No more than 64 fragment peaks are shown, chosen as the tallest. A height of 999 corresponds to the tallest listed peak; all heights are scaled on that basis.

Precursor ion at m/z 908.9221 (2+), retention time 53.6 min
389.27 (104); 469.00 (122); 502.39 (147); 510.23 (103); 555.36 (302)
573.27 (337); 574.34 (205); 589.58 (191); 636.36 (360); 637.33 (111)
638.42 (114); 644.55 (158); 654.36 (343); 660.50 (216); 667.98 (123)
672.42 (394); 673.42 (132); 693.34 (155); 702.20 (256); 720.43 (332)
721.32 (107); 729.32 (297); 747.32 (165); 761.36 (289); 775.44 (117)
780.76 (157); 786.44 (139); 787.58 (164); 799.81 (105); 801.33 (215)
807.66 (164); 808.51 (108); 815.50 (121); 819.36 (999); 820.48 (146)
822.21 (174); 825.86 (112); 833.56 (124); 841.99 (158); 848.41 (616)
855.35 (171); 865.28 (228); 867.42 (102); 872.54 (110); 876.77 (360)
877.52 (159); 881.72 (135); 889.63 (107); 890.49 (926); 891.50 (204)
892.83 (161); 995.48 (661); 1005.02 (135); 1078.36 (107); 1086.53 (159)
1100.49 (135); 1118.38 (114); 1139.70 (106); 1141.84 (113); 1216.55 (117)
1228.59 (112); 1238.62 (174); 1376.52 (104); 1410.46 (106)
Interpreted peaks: 389.27 (y_3), 502.39 (y_4), 761.36 (y_7), 848.41 (y_8), 995.48 (y_9), 1238.62 (y_11), 822.21 (b_7), 1410.46 (b_13-H2O), 693.34 (y_12^2 or b_6)
Suggested sequence: SNTEM(ox)NEFSTASLITR
How sure: 0.99
Alternative assignments: none in contention
Theoretical neutral mass: 1815.8309 Da
Precursor mass error: -0.7 ppm
Bonds covered: 6 of 15
Termini: one end was not made by the enzyme

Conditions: Species: Clostridioides difficile 050-P50-2011. Cells lysed by sonication in urea/thiourea/CHAPS buffer, acetone precipitation, SDS-PAGE with lanes cut into 10 slices, in-gel trypsin digestion; nanoLC (self-packed C18, 80 min acetic acid/acetonitrile gradient) on an Orbitrap Elite. Recorded for this sample: material: cells (cytoplasmic proteome); genotype: wild type; treatment: high iron; dose: 15 µM iron; time: exponential growth phase; medium: Clostridium difficile minimal medium (CDMM). Cleavage enzyme: trypsin. Instrument: LTQ Orbitrap Elite; fragmentation: CID. The fragment scans are low resolution (about ±0.5 m/z).